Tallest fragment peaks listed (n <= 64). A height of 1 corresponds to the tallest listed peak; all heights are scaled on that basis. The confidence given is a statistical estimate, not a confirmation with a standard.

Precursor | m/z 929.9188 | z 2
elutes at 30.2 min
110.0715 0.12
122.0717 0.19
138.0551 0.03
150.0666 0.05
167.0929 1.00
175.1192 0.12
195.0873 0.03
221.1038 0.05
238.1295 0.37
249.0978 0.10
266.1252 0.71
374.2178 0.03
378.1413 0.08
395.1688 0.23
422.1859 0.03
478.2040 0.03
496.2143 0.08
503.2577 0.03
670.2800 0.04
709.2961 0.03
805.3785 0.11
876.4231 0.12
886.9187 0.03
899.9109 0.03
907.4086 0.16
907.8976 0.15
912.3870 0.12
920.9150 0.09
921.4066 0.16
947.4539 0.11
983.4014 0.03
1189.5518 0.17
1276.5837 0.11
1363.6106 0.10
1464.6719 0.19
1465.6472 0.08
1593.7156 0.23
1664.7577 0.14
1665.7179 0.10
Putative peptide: [Carbamidomethyl]-HAETSSGGQAASSQEQAR (55%); or H[Carbamidomethyl]AETSSGGQAASSQEQAR (35%)
The peaks do not settle the modification site.
Source protein: Filaggrin (FLG, P20930) | Position in protein: 1657-1674 | Species: Homo sapiens | Neutral mass: 1857.823 Da
Assignments for the leading candidate:
110.0715  imm(H)
167.0929  a1
175.1192  y1
195.0873  b1
238.1295  a2
266.1252  b2
374.2178  y3
395.1688  b3
478.2040  b4-H2O
496.2143  b4
503.2577  y4
670.2800  b6
709.2961  b7-H2O
805.3785  y7
876.4231  y8
912.3870  b9
920.9150  p-H2O(2+)
921.4066  p-NH3(2+)
947.4539  y9
983.4014  b10
1189.5518  y12
1276.5837  y13
1363.6106  y14
1464.6719  y15
1593.7156  y16
1664.7577  y17

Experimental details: The biological source of the sample is Homo sapiens. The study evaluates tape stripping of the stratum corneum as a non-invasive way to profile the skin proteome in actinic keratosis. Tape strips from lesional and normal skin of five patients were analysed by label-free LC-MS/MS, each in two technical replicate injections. Experimental condition: material: skin stratum corneum (tape strip); clinical group: normal skin. Digestion: trypsin. Setup: Q Exactive, HCD.